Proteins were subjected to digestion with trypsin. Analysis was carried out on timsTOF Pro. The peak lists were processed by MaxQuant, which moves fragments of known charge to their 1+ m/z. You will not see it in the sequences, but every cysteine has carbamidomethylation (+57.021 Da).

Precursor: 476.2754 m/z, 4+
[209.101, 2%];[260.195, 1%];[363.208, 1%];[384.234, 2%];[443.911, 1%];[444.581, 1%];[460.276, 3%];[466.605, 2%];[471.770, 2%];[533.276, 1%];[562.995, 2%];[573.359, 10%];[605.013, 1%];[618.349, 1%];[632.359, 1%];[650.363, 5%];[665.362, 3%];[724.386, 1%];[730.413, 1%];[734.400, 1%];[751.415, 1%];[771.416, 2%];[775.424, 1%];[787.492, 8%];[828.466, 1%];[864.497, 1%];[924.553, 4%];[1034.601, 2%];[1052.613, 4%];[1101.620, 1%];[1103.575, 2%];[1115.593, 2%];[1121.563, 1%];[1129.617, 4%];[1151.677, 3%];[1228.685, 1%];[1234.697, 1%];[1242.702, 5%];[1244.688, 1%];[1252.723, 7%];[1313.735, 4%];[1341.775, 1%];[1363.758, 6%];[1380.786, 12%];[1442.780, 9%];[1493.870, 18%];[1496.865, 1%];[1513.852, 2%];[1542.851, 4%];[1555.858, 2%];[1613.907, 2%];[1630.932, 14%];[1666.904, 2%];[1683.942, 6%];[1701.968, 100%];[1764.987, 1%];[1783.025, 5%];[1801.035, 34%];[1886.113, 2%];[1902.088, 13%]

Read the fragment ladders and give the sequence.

A precursor at m/z 476.2754 with charge 4+ means a neutral mass of 1901.072 Da.

y ladder (C-terminus first), start = water + proton (19.018):
y2 260.195: +241.177 = a gap, perhaps K + L/I
y4 460.276: +200.081 = a gap, perhaps A + E
y5 573.359: +113.083 = L/I
y? 787.492: +214.133 = a gap, perhaps L/I + T
y? 924.553: +137.061 = H
y? 1052.613: +128.060 = Q
y? 1151.677: +99.064 = V
y? 1252.723: +101.046 = T
y? 1380.786: +128.063 = Q
y? 1493.870: +113.084 = L/I
y? 1630.932: +137.062 = H
y? 1701.968: +71.036 = A
y? 1801.035: +99.067 = V
From the final y ion to the full peptide (MH+): 101.04 = T

From a start of one proton (1.007), the b ions read from the N-terminal end:
b? 650.363: +649.356 = a stretch of undetermined residues
b? 751.415: +101.052 = T
b? 1115.593: +364.178 = a stretch of undetermined residues
b? 1513.852: +398.259 = a stretch of undetermined residues
What remains between the final b ion and the whole peptide (MH+, less water)? 370.22 = a stretch of undetermined residues

The complement of y 460.276 lies 71.04 from b 1513.852: A
The complement of y 260.195 lies 129.04 from b 1513.852: E

Combined: TVAHLQTVQH{214.133}LAE{241.177}. These steps give only the mass of each gap. L is written for L/I.

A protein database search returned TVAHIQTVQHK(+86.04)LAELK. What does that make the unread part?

214.133: K(+86.04), 214.132 by calculation
241.177: LK, 241.179 by calculation
Whole peptide: calculated 1901.073 Da, measured 1901.072.

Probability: 90%
Ions assigned: 209.10 -> int AH; 260.20 -> y(2); 443.91 -> b(11)+++; 460.28 -> y(4); 471.77 -> parent-H2O++++; 573.36 -> y(5); 618.35 -> y(10)-NH3++; 632.36 -> b(6)-H2O; 650.36 -> b(6); 665.36 -> b(11)++; 751.42 -> b(7); 787.49 -> y(6); 924.55 -> y(7); 1034.60 -> y(8)-H2O; 1052.61 -> y(8); 1115.59 -> b(10); 1151.68 -> y(9); 1252.72 -> y(10); 1363.76 -> y(11)-NH3; 1380.79 -> y(11); 1493.87 -> y(12); 1513.85 -> b(13); 1613.91 -> y(13)-NH3; 1630.93 -> y(13); 1683.94 -> y(14)-H2O; 1701.97 -> y(14); 1783.03 -> y(15)-H2O; 1801.04 -> y(15); 1902.09 -> parent